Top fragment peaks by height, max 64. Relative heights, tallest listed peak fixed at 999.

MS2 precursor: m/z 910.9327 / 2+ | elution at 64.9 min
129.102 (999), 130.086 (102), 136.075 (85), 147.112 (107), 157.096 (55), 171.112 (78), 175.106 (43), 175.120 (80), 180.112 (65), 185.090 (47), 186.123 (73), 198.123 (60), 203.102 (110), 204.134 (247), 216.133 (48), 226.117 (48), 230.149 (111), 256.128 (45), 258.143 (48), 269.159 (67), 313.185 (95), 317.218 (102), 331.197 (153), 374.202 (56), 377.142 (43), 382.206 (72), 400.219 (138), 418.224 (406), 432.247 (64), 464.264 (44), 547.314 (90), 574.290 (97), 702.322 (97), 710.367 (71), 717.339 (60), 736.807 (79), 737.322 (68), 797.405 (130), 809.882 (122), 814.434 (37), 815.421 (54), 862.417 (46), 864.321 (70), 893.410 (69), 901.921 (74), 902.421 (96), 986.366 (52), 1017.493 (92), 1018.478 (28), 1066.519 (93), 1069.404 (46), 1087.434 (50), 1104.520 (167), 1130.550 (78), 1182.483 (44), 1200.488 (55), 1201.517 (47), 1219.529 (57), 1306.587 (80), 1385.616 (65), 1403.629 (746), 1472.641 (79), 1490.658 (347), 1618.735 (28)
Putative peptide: TTKSPSDSGYSYETIGK
Est. probability: 0.99
Lower-ranked matches: none found
Mods: none | Molecular formula: C78H121N19O31 | Calculated monoisotopic mass: 1819.8476 Da | Error: +1.8 ppm | Intensity explained: 76% | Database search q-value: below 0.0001 | Residues whose order the peaks leave open: S6-D7, G9-Y10, E13-T14
Ions assigned:
* 129.102 = y1-H2O
* 130.086 = y1-NH3
* 136.075 = Imm-Y
* 147.112 = y1
* 171.112 = int(IG)
* 175.106 = a2
* 185.090 = b2-H2O
* 186.123 = y2-H2O
* 198.123 = int(KS-H2O)
* 203.102 = b2
* 204.134 = y2
* 216.133 = int(KS)
* 230.149 = int(TK)
* 313.185 = b3-H2O
* 317.218 = y3
* 331.197 = b3
* 400.219 = b4-H2O
* 418.224 = b4
* 547.314 = y5
* 702.322 = y13++
* 710.367 = y6
* 717.339 = b7
* 737.322 = y14-NH3++
* 797.405 = y7
* 809.882 = y15++
* 901.921 = prec-H2O++
* 902.421 = prec-NH3++
* 1017.493 = y9
* 1104.520 = y10
* 1306.587 = y12
* 1385.616 = y13-H2O
* 1403.629 = y13
* 1472.641 = y14-H2O
* 1490.658 = y14

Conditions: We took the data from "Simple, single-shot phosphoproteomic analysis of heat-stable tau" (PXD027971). Species listed for the study: Macaca mulatta and Rattus norvegicus. Conditions of this sample: material: dorsolateral prefrontal cortex; time: 25.3 years of age; age group: aged; extract: heat-stable fraction, total lysate (unenriched). Proteins were digested with trypsin. Instrument for these spectra: Q Exactive.